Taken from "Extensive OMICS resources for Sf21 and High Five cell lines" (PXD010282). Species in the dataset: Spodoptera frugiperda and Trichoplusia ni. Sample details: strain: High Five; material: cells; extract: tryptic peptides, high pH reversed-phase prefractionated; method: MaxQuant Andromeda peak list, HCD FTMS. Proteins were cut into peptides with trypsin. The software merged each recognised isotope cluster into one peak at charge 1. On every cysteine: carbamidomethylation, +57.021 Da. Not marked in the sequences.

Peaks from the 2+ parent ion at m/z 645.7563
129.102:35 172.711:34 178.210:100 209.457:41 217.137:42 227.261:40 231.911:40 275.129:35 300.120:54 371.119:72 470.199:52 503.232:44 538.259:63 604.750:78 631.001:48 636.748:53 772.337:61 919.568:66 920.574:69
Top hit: QSGDMSM(ox)ESFR
Probability correct: 55%
Close rivals: QSGDM(ox)SMESFR (prob. 5%)
The peaks do not settle the modification site.
Measured neutral mass: 1289.498 Da
Interpreted peaks (top candidate):
* 371.119 = b4-NH3
* 538.259 = y4
* 636.748 = p-H2O(2+)
* 772.337 = y6